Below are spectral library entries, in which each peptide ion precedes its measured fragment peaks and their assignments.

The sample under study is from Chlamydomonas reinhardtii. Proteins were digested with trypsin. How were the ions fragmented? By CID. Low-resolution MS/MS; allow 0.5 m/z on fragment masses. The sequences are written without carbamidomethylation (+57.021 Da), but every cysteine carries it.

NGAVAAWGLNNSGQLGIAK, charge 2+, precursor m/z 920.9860
<peaks>
1171.74 <100> (y12)
1357.80 <57> (y13)
1172.68 <44> (y12 isotope)
1001.67 <37> (y10)
1358.82 <31> (y13 isotope)
1454.75 <29>
1499.84 <26> (y15)
1428.81 <24> (y14)
1340.75 <22> (b14)
1455.74 <21>
1114.73 <19> (y11)
1623.86 <19> (b17)
653.43 <18> (b7-NH3)
903.73 <18>
888.73 <18>
1453.76 <17> (b15)
887.62 <17> (y9)
670.47 <17> (b7)
1624.86 <16> (b17 isotope)
773.55 <15> (y8)
1500.83 <15> (y15 isotope)
1429.85 <14> (y14 isotope)
1002.62 <13> (y10 isotope)
467.33 <12> (b6-NH3)
686.53 <12> (y7)
501.44 <12> (y5)
385.38 <12> (a5)
388.37 <11> (y4)
840.60 <11> (b9)
1339.74 <10> (y13-H2O)
1155.69 <10> (b12)
823.50 <10> (b9-NH3)
1341.74 <9> (b14 isotope)
1154.74 <9> (y12-NH3)
484.36 <8> (b6)
1456.74 <8>
800.21 <8> (y16(2+))
1115.73 <7> (y11 isotope)
902.63 <7>
774.56 <7> (y8 isotope)
1152.01 <7>
1694.89 <7> (b18)
727.54 <7> (b8)
1068.58 <7> (b11)
1436.75 <7> (b15-NH3)
1606.82 <6> (b17-NH3)
386.36 <6>
710.42 <6> (b8-NH3)
396.27 <6> (b5-NH3)
1695.87 <6> (b18 isotope)
625.41 <6>
954.59 <6> (b10)
652.48 <5> (b7-H2O)
654.42 <5> (b7-NH3 isotope)
1153.12 <5>
841.54 <5> (b9 isotope)
1482.80 <4>
822.55 <4> (b9-H2O)
1510.78 <4> (b16)
984.64 <4> (y10-NH3)
1138.62 <4> (b12-NH3)
368.33 <4>
671.45 <4> (b7 isotope)
1323.71 <4> (b14-NH3)
</peaks>
Confidence: very strong, 99%

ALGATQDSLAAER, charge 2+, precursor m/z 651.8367
<peaks>
642.95 <100> (precursor-H2O(2+))
572.38 <61>
990.46 <54> (y9)
550.89 <46> (y11-H2O(2+))
634.25 <43>
889.44 <38> (y8)
761.33 <33> (y7)
1118.57 <29> (y11)
559.53 <29>
571.66 <24>
446.20 <24> (y4)
991.47 <23> (y9 isotope)
375.17 <21> (y3)
642.14 <15>
890.45 <13> (y8 isotope)
646.31 <12> (y6)
1119.52 <12> (y11 isotope)
616.46 <12> (y12(2+))
560.22 <12> (y11(2+))
542.33 <12> (b6)
1003.55 <11>
633.28 <10>
762.35 <10> (y7 isotope)
928.48 <10> (b10)
621.38 <10>
595.12 <9>
857.40 <9> (b9)
639.26 <9> (b7-H2O)
524.24 <9> (b6-H2O)
1002.55 <8>
624.39 <8>
304.14 <8> (y2)
285.19 <7> (a4)
1046.58 <7>
425.23 <6>
640.11 <6>
313.16 <6> (b4)
495.69 <6> (y9(2+))
396.25 <6> (b5-H2O)
744.38 <6>
414.26 <6> (b5)
999.47 <6> (b11)
539.31 <6>
409.07 <6>
839.35 <6> (b9-H2O)
1128.67 <6> (b12)
777.40 <6>
879.57 <6>
486.93 <5>
847.38 <5>
625.41 <5>
522.23 <5>
778.34 <5>
910.44 <5> (b10-H2O)
776.40 <5>
705.37 <5>
563.15 <5>
242.17 <5> (b3)
607.39 <5>
507.30 <5>
1061.53 <5> (y10)
622.20 <4>
1045.51 <4>
525.25 <4>
</peaks>
Confidence: very strong, 99%

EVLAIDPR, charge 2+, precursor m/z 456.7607
<peaks>
573.32 <100>
447.39 <93> (precursor-H2O(2+))
502.35 <63>
439.26 <60>
339.24 <55>
410.26 <53>
387.31 <41> (y3)
403.37 <41>
399.70 <38>
438.29 <35>
509.27 <32>
342.63 <32>
272.32 <31> (y2)
508.33 <30> (b5-H2O)
574.31 <29>
571.37 <27> (y5)
395.32 <24> (b4-H2O)
424.31 <23>
473.88 <22>
448.32 <21>
355.98 <20>
500.30 <20> (y4)
311.27 <20>
684.36 <20> (y6)
641.31 <18> (b6)
411.30 <17>
440.27 <17>
503.32 <16>
428.29 <16>
701.36 <15>
417.28 <15>
737.32 <14>
445.42 <14>
343.49 <14>
175.24 <13> (y1)
429.31 <13>
400.40 <13>
413.23 <13> (b4)
434.75 <12>
537.32 <12>
686.26 <12>
324.38 <10> (b3-H2O)
635.80 <10>
412.30 <9>
833.33 <9>
340.27 <9>
385.34 <9>
441.80 <9>
700.31 <9>
426.43 <8>
335.00 <8>
572.45 <8> (y5 isotope)
229.32 <8> (b2)
396.39 <8> (b4-H2O isotope)
325.37 <8>
404.38 <8>
577.33 <8>
435.89 <7>
425.36 <7>
444.48 <7>
388.34 <7> (y3 isotope)
382.15 <7>
432.70 <7>
290.32 <7>
</peaks>
Confidence: very strong, 99%

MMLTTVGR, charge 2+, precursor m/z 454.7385
<peaks>
646.38 <100> (y6)
445.58 <64> (precursor-H2O(2+))
533.32 <49> (y5)
437.10 <42>
647.34 <37> (y6 isotope)
263.19 <31> (b2)
446.34 <24>
432.35 <21> (y4)
235.23 <21> (a2)
376.29 <20> (b3)
436.24 <16>
705.34 <14>
187.25 <13>
777.36 <12>
534.29 <11> (y5 isotope)
342.29 <11>
438.22 <10>
412.28 <10>
427.24 <9>
341.22 <9>
409.28 <8>
434.24 <8>
331.33 <8> (y3)
440.31 <7>
426.26 <7>
529.20 <7>
430.70 <6>
586.49 <6>
361.28 <6>
433.28 <6> (y4 isotope)
704.36 <6>
650.30 <6>
477.26 <6> (b4)
778.31 <6>
383.29 <6>
323.37 <6>
551.35 <6>
504.33 <6>
502.37 <6>
410.33 <5>
667.26 <5>
505.27 <5>
353.33 <5>
631.40 <5>
539.44 <5>
391.28 <5>
295.21 <5>
372.32 <5>
370.26 <5>
292.22 <5>
573.97 <5>
264.19 <5>
380.19 <5>
262.30 <4>
442.96 <4>
739.31 <4>
268.17 <4>
405.20 <4>
258.20 <4>
357.31 <4>
530.05 <4>
441.20 <4>
493.34 <4>
340.29 <4>
</peaks>
Confidence: strong, 95%